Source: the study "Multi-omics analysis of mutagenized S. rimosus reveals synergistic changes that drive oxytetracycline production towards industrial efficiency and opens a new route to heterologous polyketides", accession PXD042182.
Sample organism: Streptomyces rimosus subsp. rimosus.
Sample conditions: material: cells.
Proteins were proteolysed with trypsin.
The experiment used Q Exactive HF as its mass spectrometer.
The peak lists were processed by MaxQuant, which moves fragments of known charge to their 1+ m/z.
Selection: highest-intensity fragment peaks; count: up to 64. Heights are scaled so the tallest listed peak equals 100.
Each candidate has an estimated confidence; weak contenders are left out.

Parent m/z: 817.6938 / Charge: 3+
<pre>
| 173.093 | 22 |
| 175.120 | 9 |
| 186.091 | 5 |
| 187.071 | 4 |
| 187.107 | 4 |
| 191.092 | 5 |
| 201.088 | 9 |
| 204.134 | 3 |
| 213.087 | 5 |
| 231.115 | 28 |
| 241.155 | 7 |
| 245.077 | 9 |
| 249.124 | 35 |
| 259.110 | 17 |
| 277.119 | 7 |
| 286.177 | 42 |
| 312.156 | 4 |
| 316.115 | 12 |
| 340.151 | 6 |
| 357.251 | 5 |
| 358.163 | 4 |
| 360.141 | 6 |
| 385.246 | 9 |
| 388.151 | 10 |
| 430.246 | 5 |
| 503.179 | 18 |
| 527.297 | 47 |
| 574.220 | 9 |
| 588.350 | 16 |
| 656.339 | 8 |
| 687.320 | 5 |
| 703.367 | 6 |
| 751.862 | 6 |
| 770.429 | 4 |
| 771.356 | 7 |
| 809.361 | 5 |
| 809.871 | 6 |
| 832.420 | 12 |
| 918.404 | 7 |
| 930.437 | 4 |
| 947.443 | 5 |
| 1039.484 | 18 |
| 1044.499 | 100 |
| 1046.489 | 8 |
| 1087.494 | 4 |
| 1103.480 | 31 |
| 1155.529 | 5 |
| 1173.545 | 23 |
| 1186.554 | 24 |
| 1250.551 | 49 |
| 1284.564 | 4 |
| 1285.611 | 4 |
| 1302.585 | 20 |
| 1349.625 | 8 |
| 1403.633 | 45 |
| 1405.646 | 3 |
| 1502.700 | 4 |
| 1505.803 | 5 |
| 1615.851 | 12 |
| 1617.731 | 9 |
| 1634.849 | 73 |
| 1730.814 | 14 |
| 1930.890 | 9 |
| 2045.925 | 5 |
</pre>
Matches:
* EFEDAELDVTEEPDEDERVGK [very high, 99%]
Modified residues: none | Calculated mass: 2450.0609 Da | Share of listed intensity explained: 56% | Bonds covered: 16 of 20 | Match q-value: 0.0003 | Protein: Uncharacterized protein (SRIMR7_36295, A0ABY3ZGP8) | Residues: 18-38 | Precursor neutral mass: 2450.060 Da | Order taken from the database: E1-F2, E17-V19, G20-K21
Peak identities:
173.093  AE-CO internal
187.071  DA internal
187.107  y2-NH3
201.088  AE internal
204.134  y2
213.087  PD internal
245.077  ED internal
249.124  a2
259.110  b2-H2O
277.119  b2
286.177  y3-NH3
316.115  EDA internal
340.151  ELD-H2O internal
358.163  ELD internal
360.141  TEE internal
388.151  b3-H2O
503.179  b4-H2O
574.220  b5-H2O
588.350  y5
703.367  y6
751.862  y13++
809.361  y14++
832.420  y7
930.437  y16++
947.443  y8
1044.499  y9
1155.529  y10-H2O
1173.545  y10
1284.564  y11-H2O
1302.585  y11
1403.633  y12
1502.700  y13
1617.731  y14
1730.814  y15
1930.890  y17
2045.925  y18